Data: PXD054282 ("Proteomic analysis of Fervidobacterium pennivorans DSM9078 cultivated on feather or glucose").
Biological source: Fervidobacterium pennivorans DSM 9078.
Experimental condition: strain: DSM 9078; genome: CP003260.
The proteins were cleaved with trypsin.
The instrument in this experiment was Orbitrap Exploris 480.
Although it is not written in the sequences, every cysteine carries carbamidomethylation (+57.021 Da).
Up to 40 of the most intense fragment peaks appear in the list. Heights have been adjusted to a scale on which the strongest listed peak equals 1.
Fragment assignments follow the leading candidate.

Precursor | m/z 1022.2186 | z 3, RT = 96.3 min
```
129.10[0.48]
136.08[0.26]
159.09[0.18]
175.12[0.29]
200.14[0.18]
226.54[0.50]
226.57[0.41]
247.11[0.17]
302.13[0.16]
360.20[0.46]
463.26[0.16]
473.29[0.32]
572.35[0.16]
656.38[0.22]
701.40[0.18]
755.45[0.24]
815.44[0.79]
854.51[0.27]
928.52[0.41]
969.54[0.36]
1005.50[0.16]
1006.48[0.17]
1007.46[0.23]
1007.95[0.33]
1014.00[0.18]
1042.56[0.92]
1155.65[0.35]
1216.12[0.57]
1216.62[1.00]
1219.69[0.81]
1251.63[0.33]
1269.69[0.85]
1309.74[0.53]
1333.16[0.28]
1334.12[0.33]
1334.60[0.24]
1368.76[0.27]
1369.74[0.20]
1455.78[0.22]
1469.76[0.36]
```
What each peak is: 175.12 [y1], 360.20 [y3], 473.29 [y4], 572.35 [y5], 701.40 [y6], 815.44 [y7], 928.52 [y8], 1042.56 [y9], 1155.65 [y10], 1269.69 [y11], 1368.76 [y12], 1455.78 [y13], 656.38 [b5], 755.45 [b6], 854.51 [b7], 969.54 [b8], 159.09 [immonium W]
Peptide candidates:
1. LKEWVVVDPLSGGAGTSVNLNINEVIANR: high, 99%
Precursor mass error: -0.4 ppm; Matched intensity: 45%; Backbone bonds with an ion: 16 of 28; Protein match: Aspartate ammonia-lyase (Ferpe_0281, H9UA79); Location: 88-116; Taxon: Fervidobacterium pennivorans